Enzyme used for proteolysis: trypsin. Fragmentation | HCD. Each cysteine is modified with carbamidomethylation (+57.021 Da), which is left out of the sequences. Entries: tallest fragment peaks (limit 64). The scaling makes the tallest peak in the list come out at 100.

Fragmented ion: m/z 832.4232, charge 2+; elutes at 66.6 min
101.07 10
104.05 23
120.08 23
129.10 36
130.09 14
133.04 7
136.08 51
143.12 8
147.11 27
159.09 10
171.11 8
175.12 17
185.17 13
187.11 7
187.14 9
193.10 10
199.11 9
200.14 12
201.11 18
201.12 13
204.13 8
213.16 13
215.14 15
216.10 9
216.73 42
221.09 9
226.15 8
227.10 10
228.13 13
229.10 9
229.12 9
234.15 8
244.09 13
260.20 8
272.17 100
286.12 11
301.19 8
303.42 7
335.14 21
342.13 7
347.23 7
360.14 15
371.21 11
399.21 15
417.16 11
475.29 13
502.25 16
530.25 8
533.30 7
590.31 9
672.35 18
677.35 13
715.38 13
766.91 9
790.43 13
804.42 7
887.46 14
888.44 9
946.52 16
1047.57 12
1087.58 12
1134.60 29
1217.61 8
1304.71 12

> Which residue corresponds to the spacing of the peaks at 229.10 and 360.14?
The observed gap, 131.04, agrees with the residue mass of methionine (M), 131.04.

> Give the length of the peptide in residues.
16 amino acid residues.

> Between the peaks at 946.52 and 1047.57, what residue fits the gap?
The gap comes to 101.05. The residue that fits is threonine (T), residue mass 101.05.

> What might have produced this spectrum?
{"MPMGLSTGVISDSQIK": 0.99}

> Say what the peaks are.
101.07: imm Q | 104.05: imm M | 129.10: y1-H2O+ | 130.09: y1-NH3+ | 147.11: y1+ | 201.11: a2+ | 229.10: b2+ | 260.20: y2+ | 286.12: PMG internal | 342.13: b3-H2O+ | 360.14: b3+ | 399.21: PMGL internal | 417.16: b4+ | 475.29: y4+ | 502.25: a5+ | 530.25: b5+ | 590.31: y5+ | 677.35: y6+ | 766.91: y15++ | 790.43: y7+ | 946.52: y9+ | 1047.57: y10+ | 1134.60: y11+ | 1304.71: y13+

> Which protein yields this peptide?
Coagulation factor V (F5, O88783, Mus musculus), residues 1868 to 1883.